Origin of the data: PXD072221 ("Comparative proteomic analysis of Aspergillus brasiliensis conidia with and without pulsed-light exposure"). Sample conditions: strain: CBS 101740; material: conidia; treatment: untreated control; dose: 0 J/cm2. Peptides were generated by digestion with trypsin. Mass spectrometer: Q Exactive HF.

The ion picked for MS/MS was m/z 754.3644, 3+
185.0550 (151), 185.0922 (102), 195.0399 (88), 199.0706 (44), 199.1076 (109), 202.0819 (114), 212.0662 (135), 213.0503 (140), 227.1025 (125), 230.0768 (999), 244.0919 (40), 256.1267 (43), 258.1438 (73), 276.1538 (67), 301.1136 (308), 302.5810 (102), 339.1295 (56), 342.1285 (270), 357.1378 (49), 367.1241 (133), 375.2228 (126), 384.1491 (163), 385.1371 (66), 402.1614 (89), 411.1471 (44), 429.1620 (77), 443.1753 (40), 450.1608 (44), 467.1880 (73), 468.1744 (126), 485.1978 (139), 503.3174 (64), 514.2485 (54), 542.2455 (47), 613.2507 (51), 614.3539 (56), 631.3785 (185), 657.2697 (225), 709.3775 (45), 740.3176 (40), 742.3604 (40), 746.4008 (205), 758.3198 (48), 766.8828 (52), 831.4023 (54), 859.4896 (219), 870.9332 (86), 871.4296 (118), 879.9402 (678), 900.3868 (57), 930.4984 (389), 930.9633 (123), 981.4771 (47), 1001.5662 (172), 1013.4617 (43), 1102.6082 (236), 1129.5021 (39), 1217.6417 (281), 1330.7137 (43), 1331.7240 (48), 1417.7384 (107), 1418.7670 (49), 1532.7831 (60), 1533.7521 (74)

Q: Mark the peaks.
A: 230.0768 = b2 | 879.9402 = y16++ | 301.1136 = b3 | 1217.6417 = y11 | 342.1285 = int. PED | 1102.6082 = y10 | 657.2697 = int. PEDSLD | 859.4896 = y7 | 746.4008 = y6 | 631.3785 = y5 | 1001.5662 = y9 | 384.1491 = b4-H2O | 213.0503 = b2-NH3 | 485.1978 = b5-H2O | 212.0662 = b2-H2O | 375.2228 = y3 | 227.1025 = int. PE | 871.4296 = y16-NH3++ | 202.0819 = a2 | 199.1076 = int. TP | 1417.7384 = y13 | 402.1614 = b4 | 870.9332 = y16-H2O++ | 429.1620 = int. PEDS | 258.1438 = y2-H2O | 276.1538 = y2 | 385.1371 = b4-NH3 | 503.3174 = y4 | 1532.7831 = y14 | 614.3539 = y5-NH3 | 831.4023 = y15++ | 766.8828 = y14++ | 1331.7240 = y12 M+1 | 542.2455 = int. PEDSL | 709.3775 = y13++ | 1330.7137 = y12 | 443.1753 = int. TPED | 244.0919 = int. DQ

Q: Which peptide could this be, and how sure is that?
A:
#1 DNATTPEDSLDTAALDQKVEK - firm, 99%

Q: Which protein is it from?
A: Uncharacterized protein (ASPBRDRAFT_193969, A0A1L9UUE7), residues 1352 to 1372.

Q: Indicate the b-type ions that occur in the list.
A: b2, b3 and b4.

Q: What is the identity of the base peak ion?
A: The signal at m/z 230.0768 corresponds to b2, namely the first 2 residues (DN), charge 1+.

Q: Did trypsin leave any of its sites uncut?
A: Missed cleavage count: 1; located after K18.